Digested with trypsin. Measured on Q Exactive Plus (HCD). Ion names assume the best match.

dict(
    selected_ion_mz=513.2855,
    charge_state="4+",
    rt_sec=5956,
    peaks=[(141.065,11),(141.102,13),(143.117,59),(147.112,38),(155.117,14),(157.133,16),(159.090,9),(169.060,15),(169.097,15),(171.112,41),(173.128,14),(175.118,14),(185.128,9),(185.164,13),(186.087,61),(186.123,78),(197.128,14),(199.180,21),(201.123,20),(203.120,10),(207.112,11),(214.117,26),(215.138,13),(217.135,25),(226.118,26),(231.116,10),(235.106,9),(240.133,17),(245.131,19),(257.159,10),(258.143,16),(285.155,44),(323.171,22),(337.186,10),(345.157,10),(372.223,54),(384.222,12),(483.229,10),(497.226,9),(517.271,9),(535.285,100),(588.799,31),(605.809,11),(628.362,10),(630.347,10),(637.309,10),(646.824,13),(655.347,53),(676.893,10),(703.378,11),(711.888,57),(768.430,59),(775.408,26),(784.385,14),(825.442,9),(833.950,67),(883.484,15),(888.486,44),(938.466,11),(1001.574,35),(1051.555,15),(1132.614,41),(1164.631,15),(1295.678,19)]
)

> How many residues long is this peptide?
Residue count: 17.

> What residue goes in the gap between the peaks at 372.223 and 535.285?
A difference of 163.062 is observed; it matches tyrosine (Y), residue mass 163.063.

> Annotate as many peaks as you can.
143.12 [a2], 147.11 [y1], 171.11 [b2], 186.09 [int. AN], 186.12 [int. NV-CO], 203.12 [int. VM-CO], 214.12 [int. NV], 217.14 [int. ML-CO], 226.12 [int. PQ], 231.12 [int. VM], 245.13 [int. ML], 257.16 [a3], 258.14 [y2-NH3], 285.16 [b3], 345.16 [int. NVM], 372.22 [y3], 384.22 [b4], 517.27 [y4-H2O], 535.29 [y4], 605.81 [y9++], 655.35 [y10++], 703.38 [y11-NH3++], 711.89 [y11++], 768.43 [y12++], 825.44 [y13-NH3++], 833.95 [y13++], 883.48 [y14++]

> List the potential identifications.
{"VANVMLIVERKFDYPQK": "high, 99%"}